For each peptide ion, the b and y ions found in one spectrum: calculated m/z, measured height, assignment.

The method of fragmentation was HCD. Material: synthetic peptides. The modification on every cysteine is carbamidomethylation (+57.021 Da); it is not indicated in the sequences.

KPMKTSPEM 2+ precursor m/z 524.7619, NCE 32
MZ 150.058 INT 38 <y1>
MZ 226.155 INT 9 <b2>
MZ 279.101 INT 5 <y2>
MZ 357.195 INT 28 <b3>
MZ 376.154 INT 44 <y3>
MZ 385.715 INT 8 <b7 2+>
MZ 450.236 INT 38 <b8 2+>
MZ 460.714 INT 33 <y8 2+>
MZ 463.186 INT 12 <y4>
MZ 485.290 INT 6 <b4>
MZ 564.233 INT 4 <y5>
MZ 586.338 INT 3 <b5>
MZ 673.370 INT 24 <b6>
MZ 692.328 INT 19 <y6>
MZ 770.423 INT 3 <b7>
MZ 823.369 INT 24 <y7>
MZ 899.466 INT 21 <b8>
MZ 920.422 INT 100 <y8>

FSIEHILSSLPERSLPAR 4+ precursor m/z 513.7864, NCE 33
MZ 175.119 INT 7 <y1>
MZ 235.108 INT 10 <b2>
MZ 307.650 INT 2 <b5 2+>
MZ 309.179 INT 1 <y8 3+>
MZ 343.209 INT 2 <y3>
MZ 350.217 INT 3 <y6 2+>
MZ 364.192 INT 2 <b6 2+>
MZ 463.264 INT 26 <y8 2+>
MZ 519.806 INT 5 <y9 2+>
MZ 525.970 INT 47 <y14 3+>
MZ 543.325 INT 2 <y5>
MZ 563.322 INT 20 <y10 2+>
MZ 568.985 INT 15 <y15 3+>
MZ 606.679 INT 22 <y16 3+>
MZ 606.838 INT 66 <y11 2+>
MZ 614.293 INT 10 <b5>
MZ 635.690 INT 79 <y17 3+>
MZ 663.380 INT 100 <y12 2+>
MZ 719.922 INT 46 <y13 2+>
MZ 727.377 INT 6 <b6>
MZ 788.452 INT 17 <y14 2+>
MZ 852.973 INT 14 <y15 2+>
MZ 1038.605 INT 2 <y9>

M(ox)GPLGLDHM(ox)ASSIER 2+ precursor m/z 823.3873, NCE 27
MZ 175.119 INT 48 <y1>
MZ 205.064 INT 10 <b2>
MZ 302.117 INT 24 <b3>
MZ 304.162 INT 19 <y2>
MZ 415.201 INT 11 <b4>
MZ 472.222 INT 19 <b5>
MZ 585.307 INT 25 <b6>
MZ 591.310 INT 28 <y5>
MZ 616.290 INT 23 <y11 2+>
MZ 662.347 INT 35 <y6>
MZ 700.333 INT 41 <b7>
MZ 721.359 INT 100 <y13 2+>
MZ 749.870 INT 44 <y14 2+>
MZ 809.382 INT 33 <y7>
MZ 837.392 INT 22 <b8>
MZ 946.441 INT 65 <y8>
MZ 984.428 INT 15 <b9>
MZ 1061.468 INT 66 <y9>
MZ 1174.552 INT 18 <y10>
MZ 1231.574 INT 73 <y11>
MZ 1498.732 INT 10 <y14>

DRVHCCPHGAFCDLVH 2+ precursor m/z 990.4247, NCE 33
MZ 156.077 INT 100 <y1>
MZ 255.145 INT 16 <y2>
MZ 560.232 INT 7 <b9 2+>
MZ 595.751 INT 14 <b10 2+>
MZ 669.285 INT 9 <b11 2+>
MZ 806.814 INT 88 <b13 2+>
MZ 828.324 INT 15 <b6>
MZ 863.356 INT 25 <b14 2+>
MZ 912.890 INT 12 <b15 2+>
MZ 1062.436 INT 11 <b8>
MZ 1612.620 INT 10 <b13>

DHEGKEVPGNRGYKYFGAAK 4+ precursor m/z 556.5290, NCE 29
MZ 147.113 INT 15 <y1>
MZ 218.150 INT 4 <y2>
MZ 247.142 INT 1 <y5 2+>
MZ 253.093 INT 20 <b2>
MZ 284.130 INT 1 <b5 2+>
MZ 289.187 INT 1 <y3>
MZ 298.143 INT 1 <b8 3+>
MZ 328.674 INT 2 <y6 2+>
MZ 346.208 INT 5 <y4>
MZ 348.651 INT 9 <b6 2+>
MZ 382.136 INT 9 <b3>
MZ 398.185 INT 30 <b7 2+>
MZ 426.206 INT 1 <b12 3+>
MZ 439.157 INT 3 <b4>
MZ 446.712 INT 1 <b8 2+>
MZ 476.918 INT 43 <y13 3+>
MZ 493.277 INT 7 <y5>
MZ 509.940 INT 3 <y14 3+>
MZ 523.259 INT 3 <b14 3+>
MZ 567.252 INT 6 <b5>
MZ 577.613 INT 3 <b15 3+>
MZ 595.653 INT 1 <y16 3+>
MZ 614.660 INT 4 <y17 3+>
MZ 626.636 INT 1 <b16 3+>
MZ 656.340 INT 6 <y6>
MZ 657.674 INT 8 <y18 3+>
MZ 666.346 INT 10 <y12 2+>
MZ 669.322 INT 7 <b18 3+>
MZ 693.001 INT 2 <b19 3+>
MZ 696.295 INT 9 <b6>
MZ 703.361 INT 1 <y19 3+>
MZ 714.873 INT 100 <y13 2+>
MZ 764.407 INT 5 <y14 2+>
MZ 784.384 INT 3 <b14 2+>
MZ 795.363 INT 7 <b7>
MZ 828.928 INT 3 <y15 2+>

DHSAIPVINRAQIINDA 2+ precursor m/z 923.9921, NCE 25
MZ 253.093 INT 23 <b2>
MZ 319.125 INT 3 <y3>
MZ 340.125 INT 10 <b3>
MZ 411.162 INT 47 <b4>
MZ 432.209 INT 3 <y4>
MZ 524.246 INT 90 <b5>
MZ 545.293 INT 2 <y5>
MZ 621.299 INT 1 <b6>
MZ 651.849 INT 5 <b12 2+>
MZ 662.373 INT 1 <y12 2+>
MZ 673.352 INT 1 <y6>
MZ 708.391 INT 12 <b13 2+>
MZ 720.367 INT 3 <b7>
MZ 744.389 INT 1 <y7>
MZ 764.933 INT 14 <b14 2+>
MZ 821.955 INT 7 <b15 2+>
MZ 833.452 INT 2 <b8>
MZ 866.479 INT 4 <y16 2+>
MZ 879.468 INT 12 <b16 2+>
MZ 900.490 INT 2 <y8>
MZ 1014.533 INT 5 <y9>
MZ 1103.596 INT 1 <b10>
MZ 1127.617 INT 4 <y10>
MZ 1174.633 INT 1 <b11>
MZ 1226.685 INT 1 <y11>
MZ 1302.691 INT 3 <b12>
MZ 1323.738 INT 100 <y12>
MZ 1415.775 INT 3 <b13>
MZ 1436.822 INT 6 <y13>
MZ 1507.859 INT 3 <y14>
MZ 1528.859 INT 1 <b14>
MZ 1594.891 INT 5 <y15>

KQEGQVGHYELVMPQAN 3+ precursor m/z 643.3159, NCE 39
MZ 133.061 INT 100 <y1>
MZ 204.098 INT 18 <y2>
MZ 386.203 INT 7 <b3>
MZ 429.209 INT 12 <y4>
MZ 432.720 INT 25 <b8 2+>
MZ 514.251 INT 19 <b9 2+>
MZ 571.283 INT 7 <b5>
MZ 578.773 INT 95 <b10 2+>
MZ 601.287 INT 6 <y10 2+>
MZ 635.315 INT 48 <b11 2+>
MZ 670.352 INT 8 <b6>
MZ 684.849 INT 23 <b12 2+>
MZ 727.373 INT 8 <b7>
MZ 864.432 INT 12 <b8>

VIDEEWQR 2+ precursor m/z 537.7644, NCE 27
MZ 175.119 INT 3 <y1>
MZ 213.160 INT 21 <b2>
MZ 303.178 INT 3 <y2>
MZ 328.187 INT 4 <b3>
MZ 431.688 INT 1 <y6 2+>
MZ 457.229 INT 1 <b4>
MZ 488.230 INT 3 <y7 2+>
MZ 489.257 INT 8 <y3>
MZ 586.272 INT 1 <b5>
MZ 618.299 INT 8 <y4>
MZ 747.342 INT 12 <y5>
MZ 772.351 INT 1 <b6>
MZ 862.369 INT 100 <y6>
MZ 900.410 INT 1 <b7>
MZ 975.453 INT 10 <y7>

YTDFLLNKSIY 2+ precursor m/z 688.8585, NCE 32
MZ 182.081 INT 94 <y1>
MZ 265.118 INT 75 <b2>
MZ 295.165 INT 24 <y2>
MZ 380.145 INT 100 <b3>
MZ 382.197 INT 2 <y3>
MZ 498.263 INT 1 <b8 2+>
MZ 510.292 INT 43 <y4>
MZ 527.214 INT 28 <b4>
MZ 541.779 INT 5 <b9 2+>
MZ 624.335 INT 53 <y5>
MZ 640.298 INT 24 <b5>
MZ 737.419 INT 52 <y6>
MZ 753.382 INT 14 <b6>
MZ 850.503 INT 26 <y7>
MZ 867.425 INT 10 <b7>
MZ 995.520 INT 7 <b8>
MZ 997.572 INT 13 <y8>
MZ 1082.552 INT 56 <b9>
MZ 1112.599 INT 22 <y9>
MZ 1195.636 INT 8 <b10>
MZ 1213.646 INT 8 <y10>

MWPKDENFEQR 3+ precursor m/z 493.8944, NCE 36
MZ 175.119 INT 43 <y1>
MZ 303.178 INT 39 <y2>
MZ 318.127 INT 10 <b2>
MZ 432.220 INT 19 <y3>
MZ 524.732 INT 9 <b8 2+>
MZ 533.252 INT 28 <y8 2+>
MZ 579.289 INT 20 <y4>
MZ 581.778 INT 36 <y9 2+>
MZ 693.331 INT 22 <y5>
MZ 822.374 INT 33 <y6>
MZ 937.401 INT 100 <y7>
MZ 1048.456 INT 7 <b8>
MZ 1065.496 INT 24 <y8>

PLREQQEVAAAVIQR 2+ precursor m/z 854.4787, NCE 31
MZ 175.119 INT 100 <y1>
MZ 211.144 INT 16 <b2>
MZ 303.178 INT 20 <y2>
MZ 367.245 INT 38 <b3>
MZ 416.262 INT 20 <y3>
MZ 441.227 INT 12 <b7 2+>
MZ 490.762 INT 12 <b8 2+>
MZ 496.288 INT 20 <b4>
MZ 515.330 INT 17 <y4>
MZ 526.280 INT 37 <b9 2+>
MZ 561.799 INT 62 <b10 2+>
MZ 586.367 INT 16 <y5>
MZ 597.317 INT 68 <b11 2+>
MZ 624.346 INT 15 <b5>
MZ 646.852 INT 18 <b12 2+>
MZ 657.404 INT 19 <y6>
MZ 728.441 INT 35 <y7>
MZ 749.410 INT 22 <y13 2+>
MZ 752.405 INT 8 <b6>
MZ 805.952 INT 12 <y14 2+>
MZ 827.510 INT 71 <y8>
MZ 881.448 INT 38 <b7>
MZ 956.552 INT 28 <y9>
MZ 980.516 INT 20 <b8>
MZ 1051.553 INT 9 <b9>
MZ 1084.611 INT 25 <y10>
MZ 1122.590 INT 15 <b10>
MZ 1193.627 INT 35 <b11>
MZ 1212.670 INT 19 <y11>
MZ 1292.696 INT 47 <b12>
MZ 1341.712 INT 39 <y12>
MZ 1405.780 INT 26 <b13>
MZ 1533.838 INT 37 <b14>

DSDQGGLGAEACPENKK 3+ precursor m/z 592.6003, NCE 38
MZ 147.113 INT 23 <y1>
MZ 203.066 INT 28 <b2>
MZ 275.208 INT 9 <y2>
MZ 308.177 INT 4 <y5 2+>
MZ 318.093 INT 13 <b3>
MZ 389.251 INT 18 <y3>
MZ 488.232 INT 9 <y8 2+>
MZ 518.293 INT 6 <y4>
MZ 523.750 INT 6 <y9 2+>
MZ 552.261 INT 29 <y10 2+>
MZ 608.803 INT 7 <y11 2+>
MZ 615.346 INT 100 <y5>
MZ 637.314 INT 6 <y12 2+>
MZ 665.825 INT 7 <y13 2+>
MZ 775.377 INT 28 <y6>
MZ 846.414 INT 40 <y7>
MZ 975.456 INT 33 <y8>
MZ 1046.494 INT 12 <y9>
MZ 1103.515 INT 29 <y10>
MZ 1330.642 INT 6 <y13>

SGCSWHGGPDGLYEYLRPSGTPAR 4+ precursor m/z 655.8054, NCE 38
MZ 145.061 INT 22 <b2>
MZ 172.108 INT 2 <y3 2+>
MZ 175.119 INT 38 <y1>
MZ 305.091 INT 11 <b3>
MZ 343.209 INT 5 <y3>
MZ 373.209 INT 13 <y10 3+>
MZ 416.223 INT 3 <y11 3+>
MZ 421.236 INT 5 <y8 2+>
MZ 477.778 INT 14 <y9 2+>
MZ 521.196 INT 7 <b10 2+>
MZ 559.309 INT 61 <y10 2+>
MZ 623.831 INT 79 <y11 2+>
MZ 681.673 INT 19 <y19 3+>
MZ 685.363 INT 38 <y7>
MZ 705.362 INT 100 <y12 2+>
MZ 715.262 INT 4 <b6>
MZ 761.904 INT 7 <y13 2+>
MZ 790.415 INT 45 <y14 2+>
MZ 826.054 INT 3 <y22 3+>
MZ 829.305 INT 10 <b8>
MZ 847.928 INT 9 <y15 2+>
MZ 896.455 INT 12 <y16 2+>
MZ 924.966 INT 11 <y17 2+>
MZ 953.476 INT 40 <y18 2+>
MZ 1022.006 INT 9 <y19 2+>
MZ 1041.384 INT 3 <b10>
MZ 1098.406 INT 11 <b11>
MZ 1211.490 INT 4 <b12>

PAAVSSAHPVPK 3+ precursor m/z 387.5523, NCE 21
MZ 147.113 INT 11 <y1>
MZ 169.097 INT 48 <b2>
MZ 172.121 INT 1 <y3 2+>
MZ 220.647 INT 6 <y4 2+>
MZ 240.134 INT 17 <b3>
MZ 244.166 INT 65 <y2>
MZ 289.176 INT 13 <y5 2+>
MZ 324.695 INT 2 <y6 2+>
MZ 339.203 INT 9 <b4>
MZ 343.234 INT 3 <y3>
MZ 361.185 INT 77 <b8 2+>
MZ 368.211 INT 5 <y7 2+>
MZ 409.711 INT 5 <b9 2+>
MZ 411.727 INT 39 <y8 2+>
MZ 426.235 INT 4 <b5>
MZ 440.287 INT 62 <y4>
MZ 459.246 INT 68 <b10 2+>
MZ 461.261 INT 38 <y9 2+>
MZ 496.780 INT 100 <y10 2+>
MZ 507.772 INT 3 <b11 2+>
MZ 513.267 INT 3 <b6>
MZ 532.298 INT 82 <y11 2+>
MZ 577.346 INT 8 <y5>
MZ 584.304 INT 11 <b7>
MZ 648.383 INT 4 <y6>
MZ 721.363 INT 5 <b8>
MZ 735.415 INT 8 <y7>
MZ 822.447 INT 34 <y8>
MZ 917.484 INT 3 <b10>
MZ 921.515 INT 5 <y9>